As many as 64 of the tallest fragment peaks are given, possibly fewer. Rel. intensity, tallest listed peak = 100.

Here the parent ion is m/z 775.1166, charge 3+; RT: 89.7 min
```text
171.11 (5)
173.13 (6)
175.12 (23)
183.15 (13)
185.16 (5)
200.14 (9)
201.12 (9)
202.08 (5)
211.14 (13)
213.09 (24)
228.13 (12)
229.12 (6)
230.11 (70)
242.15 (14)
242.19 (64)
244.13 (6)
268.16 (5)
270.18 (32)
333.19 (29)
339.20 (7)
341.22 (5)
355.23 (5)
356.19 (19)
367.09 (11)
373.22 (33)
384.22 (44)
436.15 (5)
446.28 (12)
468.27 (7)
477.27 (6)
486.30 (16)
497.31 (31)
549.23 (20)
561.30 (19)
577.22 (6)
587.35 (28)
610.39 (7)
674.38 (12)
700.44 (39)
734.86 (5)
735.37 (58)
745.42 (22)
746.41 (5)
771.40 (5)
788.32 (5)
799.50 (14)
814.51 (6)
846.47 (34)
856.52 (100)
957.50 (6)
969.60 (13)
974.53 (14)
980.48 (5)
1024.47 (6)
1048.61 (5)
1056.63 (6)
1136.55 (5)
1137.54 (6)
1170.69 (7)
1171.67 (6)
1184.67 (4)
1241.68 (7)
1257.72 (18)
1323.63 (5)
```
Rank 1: (cam)-IVNILQNTLSNSIGVITLPTR
Reliability: 85%
Not ruled out: anything else [15%]
PTMs: carbamidomethylation on the N-terminus
Molecular formula: C102H179N29O32
Monoisotopic mass: 2322.3271 Da
Cleavages seen: 16 of 20
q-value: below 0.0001
From protein: Small ribosomal subunit protein uS10c (rps10, A0T0K7)
Protein positions: 28-48
Species: Phaeodactylum tricornutum
Neutral mass: 2322.328 Da
Assignments: y8 856.52; a2 242.19; b3 384.22; y6 700.44; y3 373.22; b2 270.18; b4 497.31; y5 587.35; y1 175.12; y3-NH3 356.19; y12 1257.72; y4 486.30; LQ internal 242.15; y7 799.50; LP internal 211.14; LP-CO internal 183.15; y9 969.60; NI internal 228.13; NI-CO internal 200.14; LS internal 201.12; y11 1170.69; b5 610.39; LS-CO internal 173.13; y10 1056.63; ILQ internal 355.23; SN internal 202.08; NIL internal 341.22; b1 171.11; b9-H2O 1048.61

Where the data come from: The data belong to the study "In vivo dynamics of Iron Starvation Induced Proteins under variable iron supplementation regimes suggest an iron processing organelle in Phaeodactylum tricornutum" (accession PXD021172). Organism: Phaeodactylum tricornutum. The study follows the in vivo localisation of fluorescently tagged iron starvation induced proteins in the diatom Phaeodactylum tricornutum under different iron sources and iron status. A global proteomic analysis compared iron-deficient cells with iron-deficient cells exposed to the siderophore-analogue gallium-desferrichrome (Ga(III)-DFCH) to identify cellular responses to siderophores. Experimental condition: material: cells. The proteins underwent trypsin digestion. Measured on Q Exactive Plus.